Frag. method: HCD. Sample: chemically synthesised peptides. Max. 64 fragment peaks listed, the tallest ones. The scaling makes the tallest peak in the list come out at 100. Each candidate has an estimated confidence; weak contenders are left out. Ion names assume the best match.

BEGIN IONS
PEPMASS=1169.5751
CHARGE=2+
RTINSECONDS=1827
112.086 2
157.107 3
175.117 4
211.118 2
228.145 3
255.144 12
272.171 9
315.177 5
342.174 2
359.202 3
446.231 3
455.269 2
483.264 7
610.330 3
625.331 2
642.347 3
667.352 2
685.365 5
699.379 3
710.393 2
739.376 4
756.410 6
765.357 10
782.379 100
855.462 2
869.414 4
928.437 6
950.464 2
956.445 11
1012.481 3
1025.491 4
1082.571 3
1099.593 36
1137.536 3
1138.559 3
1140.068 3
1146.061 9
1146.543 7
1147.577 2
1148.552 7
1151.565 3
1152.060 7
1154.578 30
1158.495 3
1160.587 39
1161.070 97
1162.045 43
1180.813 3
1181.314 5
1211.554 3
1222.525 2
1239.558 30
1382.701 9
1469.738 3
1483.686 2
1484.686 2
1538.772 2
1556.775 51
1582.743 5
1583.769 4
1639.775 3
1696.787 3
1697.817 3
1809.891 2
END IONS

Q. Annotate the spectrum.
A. 175.117 = y1 +R, 272.171 = y2 +P, 359.202 = y3 +S, 446.231 = y4 +S, 642.347 = y6 +PV, 699.379 = y7 +G, 756.410 = y8 +G, 855.462 = y9 +V, 1099.593 = y11 +PF, 1382.701 = y14 +PGE, 1469.738 = y15 +S, 1556.775 = y16 +S, 928.437 = y19(2+) +PSD, 1012.481 = y21(2+) +PA, 228.145 = b2 +RA, 315.177 = b3 +S, 483.264 = b5 +PA, 667.352 = b7 +PS, 782.379 = b8 +D, 869.414 = b9 +S, 956.445 = b10 +S, 1239.558 = b13 +PGE, 1483.686 = b15 +PF, 1582.743 = b16 +V, 1639.775 = b17 +G, 1696.787 = b18 +G, 157.107 = y1-H2O, 255.144 = y2-NH3, 342.174 = y3-NH3, 625.331 = y6-NH3, 739.376 = y8-NH3, 1082.571 = y11-NH3, 1538.772 = y16-H2O, 211.118 = b2-NH3, 765.357 = b8-NH3, 1222.525 = b13-NH3, 1025.491 = b22-NH3(2+), 455.269 = a5, 1211.554 = a13, 1160.587 = p-H2O(2+), 1161.070 = p-NH3(2+), 112.086 = imm. R-NH3, 1484.686 = b15 iso1

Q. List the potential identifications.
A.
  RASPAPSDSSPGEPFVGGPVSSPR [confident, 99%]

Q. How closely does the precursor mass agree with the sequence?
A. Calc. m/z 1169.5747, error +0.3 ppm.

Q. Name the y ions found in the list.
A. y1, y2, y3, y4, y6, y7, y8, y9, y11, y14, y15, y16, y19 and y21.

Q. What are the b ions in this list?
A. b2, b3, b5, b7, b8, b9, b10, b13, b15, b16, b17 and b18.

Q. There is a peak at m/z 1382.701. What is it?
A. At m/z 1382.701 the ion is y14, which denotes the last 14 residues (PGEPFVGGPVSSPR), charge 1+.